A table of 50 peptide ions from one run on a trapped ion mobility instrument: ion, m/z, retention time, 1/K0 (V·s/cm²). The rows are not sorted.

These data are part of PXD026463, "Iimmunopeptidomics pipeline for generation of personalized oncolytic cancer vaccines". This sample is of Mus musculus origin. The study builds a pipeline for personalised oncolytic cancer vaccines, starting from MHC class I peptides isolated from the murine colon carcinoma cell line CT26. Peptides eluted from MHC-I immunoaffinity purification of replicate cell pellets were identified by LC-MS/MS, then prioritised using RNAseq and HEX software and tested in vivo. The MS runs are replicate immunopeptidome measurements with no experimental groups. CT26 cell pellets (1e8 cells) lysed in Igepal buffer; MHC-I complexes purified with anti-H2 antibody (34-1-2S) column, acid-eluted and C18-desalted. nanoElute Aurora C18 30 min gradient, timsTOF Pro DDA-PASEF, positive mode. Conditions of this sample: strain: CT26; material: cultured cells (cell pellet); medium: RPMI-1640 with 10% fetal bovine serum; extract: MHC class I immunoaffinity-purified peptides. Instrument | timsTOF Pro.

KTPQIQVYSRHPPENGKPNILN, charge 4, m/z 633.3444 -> 1/K0 0.946, RT 14.1 min
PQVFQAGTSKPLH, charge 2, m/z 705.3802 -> 1/K0 1.057, RT 13.7 min
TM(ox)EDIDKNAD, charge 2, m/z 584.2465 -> 1/K0 0.885, RT 8.7 min
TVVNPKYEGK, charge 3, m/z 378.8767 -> 1/K0 0.778, RT 9.0 min
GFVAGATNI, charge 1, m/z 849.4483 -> 1/K0 1.070, RT 20.0 min
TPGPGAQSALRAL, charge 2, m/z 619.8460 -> 1/K0 0.942, RT 17.4 min
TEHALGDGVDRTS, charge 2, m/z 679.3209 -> 1/K0 0.968, RT 9.9 min
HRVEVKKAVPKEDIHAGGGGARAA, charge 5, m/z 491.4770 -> 1/K0 0.859, RT 9.2 min
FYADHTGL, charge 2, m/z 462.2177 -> 1/K0 0.819, RT 22.5 min
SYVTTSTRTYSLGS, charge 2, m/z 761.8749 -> 1/K0 1.060, RT 15.8 min
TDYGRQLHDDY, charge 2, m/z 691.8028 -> 1/K0 0.993, RT 12.6 min
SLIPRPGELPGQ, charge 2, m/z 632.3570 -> 1/K0 0.956, RT 20.5 min
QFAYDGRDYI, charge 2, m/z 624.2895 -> 1/K0 0.985, RT 19.7 min
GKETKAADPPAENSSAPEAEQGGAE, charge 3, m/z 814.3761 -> 1/K0 0.934, RT 10.4 min
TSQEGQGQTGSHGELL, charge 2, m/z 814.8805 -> 1/K0 1.067, RT 12.9 min
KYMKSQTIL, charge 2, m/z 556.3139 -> 1/K0 0.922, RT 11.6 min
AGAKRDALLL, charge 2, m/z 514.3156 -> 1/K0 0.882, RT 13.8 min
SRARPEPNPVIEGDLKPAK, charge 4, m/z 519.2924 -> 1/K0 0.876, RT 12.0 min
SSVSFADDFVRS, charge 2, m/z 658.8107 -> 1/K0 0.964, RT 20.7 min
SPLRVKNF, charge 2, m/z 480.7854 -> 1/K0 0.851, RT 11.9 min
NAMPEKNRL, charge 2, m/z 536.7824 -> 1/K0 0.916, RT 11.7 min
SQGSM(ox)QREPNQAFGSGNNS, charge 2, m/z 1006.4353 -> 1/K0 1.153, RT 10.6 min
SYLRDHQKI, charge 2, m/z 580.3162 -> 1/K0 0.932, RT 9.1 min
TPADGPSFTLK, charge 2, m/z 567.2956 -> 1/K0 0.891, RT 16.9 min
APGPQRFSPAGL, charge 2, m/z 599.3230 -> 1/K0 0.917, RT 17.4 min
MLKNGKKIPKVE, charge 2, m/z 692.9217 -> 1/K0 1.013, RT 3.6 min
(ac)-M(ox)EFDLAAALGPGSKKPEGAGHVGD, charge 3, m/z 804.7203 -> 1/K0 1.043, RT 22.7 min
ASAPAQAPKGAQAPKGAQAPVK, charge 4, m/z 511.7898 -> 1/K0 0.923, RT 10.3 min
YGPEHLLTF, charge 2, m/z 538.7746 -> 1/K0 0.861, RT 23.4 min
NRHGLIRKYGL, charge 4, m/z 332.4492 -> 1/K0 0.703, RT 10.1 min
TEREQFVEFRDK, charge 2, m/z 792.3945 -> 1/K0 1.063, RT 12.4 min
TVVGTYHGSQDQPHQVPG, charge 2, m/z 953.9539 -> 1/K0 1.173, RT 11.9 min
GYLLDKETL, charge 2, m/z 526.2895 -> 1/K0 0.890, RT 19.8 min
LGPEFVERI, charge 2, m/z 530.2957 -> 1/K0 0.866, RT 21.6 min
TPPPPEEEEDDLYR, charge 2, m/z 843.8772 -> 1/K0 1.118, RT 16.3 min
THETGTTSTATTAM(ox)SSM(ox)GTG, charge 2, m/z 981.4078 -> 1/K0 1.167, RT 9.2 min
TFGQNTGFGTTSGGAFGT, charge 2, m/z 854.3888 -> 1/K0 1.098, RT 22.7 min
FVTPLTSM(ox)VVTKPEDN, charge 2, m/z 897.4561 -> 1/K0 1.121, RT 20.6 min
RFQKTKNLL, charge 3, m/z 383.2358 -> 1/K0 0.783, RT 9.2 min
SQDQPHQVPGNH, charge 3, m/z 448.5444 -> 1/K0 0.794, RT 2.8 min
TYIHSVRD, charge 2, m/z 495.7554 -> 1/K0 0.875, RT 8.9 min
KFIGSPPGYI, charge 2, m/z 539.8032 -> 1/K0 0.892, RT 19.7 min
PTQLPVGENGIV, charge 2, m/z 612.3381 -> 1/K0 0.944, RT 23.1 min
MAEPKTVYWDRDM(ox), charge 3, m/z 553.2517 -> 1/K0 0.865, RT 15.5 min
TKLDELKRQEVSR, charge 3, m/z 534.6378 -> 1/K0 0.831, RT 10.3 min
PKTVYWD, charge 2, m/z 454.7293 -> 1/K0 0.791, RT 16.2 min
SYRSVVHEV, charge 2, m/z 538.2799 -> 1/K0 0.909, RT 10.9 min
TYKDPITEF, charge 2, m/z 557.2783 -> 1/K0 0.889, RT 19.9 min
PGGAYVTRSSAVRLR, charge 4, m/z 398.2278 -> 1/K0 0.775, RT 12.1 min
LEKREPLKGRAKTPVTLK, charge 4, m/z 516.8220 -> 1/K0 0.858, RT 9.5 min